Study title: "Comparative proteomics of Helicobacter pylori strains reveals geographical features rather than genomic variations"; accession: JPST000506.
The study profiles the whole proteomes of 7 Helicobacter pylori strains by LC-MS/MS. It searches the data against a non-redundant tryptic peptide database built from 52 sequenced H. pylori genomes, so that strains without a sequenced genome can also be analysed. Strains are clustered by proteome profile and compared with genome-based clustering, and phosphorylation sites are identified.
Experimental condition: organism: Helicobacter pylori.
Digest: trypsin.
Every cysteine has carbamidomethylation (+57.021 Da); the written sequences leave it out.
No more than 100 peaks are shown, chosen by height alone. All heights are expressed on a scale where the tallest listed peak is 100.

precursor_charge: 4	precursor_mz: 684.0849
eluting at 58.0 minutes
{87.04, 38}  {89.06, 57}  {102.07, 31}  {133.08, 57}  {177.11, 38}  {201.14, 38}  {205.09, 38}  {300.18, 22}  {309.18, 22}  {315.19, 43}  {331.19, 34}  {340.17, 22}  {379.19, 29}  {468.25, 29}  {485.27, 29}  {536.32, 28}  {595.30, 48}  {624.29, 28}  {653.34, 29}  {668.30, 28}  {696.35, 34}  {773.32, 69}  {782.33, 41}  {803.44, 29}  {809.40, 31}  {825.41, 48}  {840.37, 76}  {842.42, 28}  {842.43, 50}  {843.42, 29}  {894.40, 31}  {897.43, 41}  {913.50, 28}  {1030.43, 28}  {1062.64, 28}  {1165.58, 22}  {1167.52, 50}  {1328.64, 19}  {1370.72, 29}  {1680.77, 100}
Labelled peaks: 300.18 [b3+], 331.19 [y3-CH4SO+], 468.25 [b5-NH3+], 485.27 [b5+], 696.35 [b7-NH3+], 825.41 [b8-NH3+], 840.37 [y14++], 842.42 [b8+], 843.42 [b8+ isotope], 1030.43 [y8+]
Peptide: SVLNAIDEVINDGIIHDEYDIM(+15.99)TK 90%
Mods: oxidation on M22; Chemical formula: C118H189N29O43S; Theoretical neutral mass: 2732.3215 Da; Intensity explained: 24%; Bonds covered: 5 of 23; Neutral mass: 2732.310 Da; Stretches of unproven order: S1-L3, N4-A5, I6-E8, V9-I10, N11-H16, D17-K24